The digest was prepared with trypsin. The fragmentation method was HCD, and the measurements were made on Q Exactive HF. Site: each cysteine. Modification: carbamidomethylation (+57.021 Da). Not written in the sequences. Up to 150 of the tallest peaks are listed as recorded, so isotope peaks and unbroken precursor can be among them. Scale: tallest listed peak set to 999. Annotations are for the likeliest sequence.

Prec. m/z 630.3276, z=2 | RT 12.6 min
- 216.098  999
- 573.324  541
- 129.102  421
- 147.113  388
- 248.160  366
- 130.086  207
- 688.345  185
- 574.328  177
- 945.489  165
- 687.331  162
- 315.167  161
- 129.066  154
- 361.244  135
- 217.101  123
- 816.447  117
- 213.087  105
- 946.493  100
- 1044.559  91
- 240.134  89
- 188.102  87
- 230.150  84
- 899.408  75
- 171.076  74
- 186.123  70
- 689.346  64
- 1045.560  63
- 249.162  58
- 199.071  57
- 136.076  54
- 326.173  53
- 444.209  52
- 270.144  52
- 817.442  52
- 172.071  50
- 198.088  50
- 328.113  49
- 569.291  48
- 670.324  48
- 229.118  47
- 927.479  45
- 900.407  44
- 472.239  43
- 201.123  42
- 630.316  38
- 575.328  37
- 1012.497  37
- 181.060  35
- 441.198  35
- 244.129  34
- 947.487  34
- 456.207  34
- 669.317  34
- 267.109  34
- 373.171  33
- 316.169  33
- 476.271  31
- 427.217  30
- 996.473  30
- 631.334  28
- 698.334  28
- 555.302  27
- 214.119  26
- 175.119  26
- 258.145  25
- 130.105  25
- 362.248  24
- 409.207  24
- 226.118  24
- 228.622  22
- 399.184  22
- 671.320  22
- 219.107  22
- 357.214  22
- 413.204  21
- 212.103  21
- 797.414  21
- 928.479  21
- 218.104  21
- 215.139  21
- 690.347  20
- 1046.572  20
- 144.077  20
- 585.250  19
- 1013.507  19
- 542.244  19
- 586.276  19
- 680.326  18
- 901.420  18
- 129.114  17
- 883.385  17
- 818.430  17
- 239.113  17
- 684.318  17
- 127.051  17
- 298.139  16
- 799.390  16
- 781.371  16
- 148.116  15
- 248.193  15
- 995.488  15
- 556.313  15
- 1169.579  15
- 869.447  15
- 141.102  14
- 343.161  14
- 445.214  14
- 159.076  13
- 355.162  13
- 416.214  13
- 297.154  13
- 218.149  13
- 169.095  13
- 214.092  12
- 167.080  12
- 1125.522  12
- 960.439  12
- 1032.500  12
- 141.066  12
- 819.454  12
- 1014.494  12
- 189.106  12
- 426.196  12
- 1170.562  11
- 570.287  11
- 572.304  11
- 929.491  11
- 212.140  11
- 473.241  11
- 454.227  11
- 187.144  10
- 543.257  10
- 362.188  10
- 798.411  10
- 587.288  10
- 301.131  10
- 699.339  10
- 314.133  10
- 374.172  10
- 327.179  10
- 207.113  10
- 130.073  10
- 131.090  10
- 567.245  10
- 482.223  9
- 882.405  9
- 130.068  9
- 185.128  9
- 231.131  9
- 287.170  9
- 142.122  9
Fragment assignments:
mz,ion
147.113,y1
248.160,y2
361.244,y3
476.271,y4
573.324,y5
287.170,y5^2
688.345,y6
816.447,y7
945.489,y8
1044.559,y9
216.098,b2
315.167,b3
444.209,b4
572.304,b5
687.331,b6
899.408,b8
1012.497,b9
129.102,y1-H2O
130.086,y1-NH3
230.150,y2-H2O
231.131,y2-NH3
927.479,y8-H2O
198.088,b2-H2O
199.071,b2-NH3
297.154,b3-H2O
298.139,b3-NH3
426.196,b4-H2O
669.317,b6-H2O
188.102,a2
416.214,a4
186.123,int NV-CO
187.144,int IT-CO
201.123,int VE-CO
213.087,int DP
214.119,int NV
215.139,int IT
229.118,int VE
240.134,int EK-H2O
244.129,int KD
258.145,int EK
326.173,int PDI
328.113,int DPD
343.161,int NVE
355.162,int EKD-H2O
357.214,int VEK
373.171,int EKD
427.217,int PDIT
441.198,int DPDI
456.207,int KDPD
472.239,int VEKD
131.090,y1-NH3 13C
148.116,y1 13C
189.106,a2 13C
214.092,int DP 13C
217.101,b2 13C
218.104,b2 13C2
249.162,y2 13C
316.169,b3 13C
327.179,int PDI 13C
362.248,y3 13C
374.172,int EKD 13C
445.214,b4 13C
473.241,int VEKD 13C
574.328,y5 13C
575.328,y5 13C2
689.346,y6 13C
690.347,y6 13C2
900.407,b8 13C
928.479,y8-H2O 13C
946.493,y8 13C
1013.507,b9 13C
1045.560,y9 13C
1046.572,y9 13C2
Possible identities: {"TNVEKDPDITK": "high"}
Molecular formula: C53H90N14O21
Intensity explained: 79%
Backbone bonds with an ion: 9 of 10
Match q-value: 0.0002
Order taken from the database: T1-N2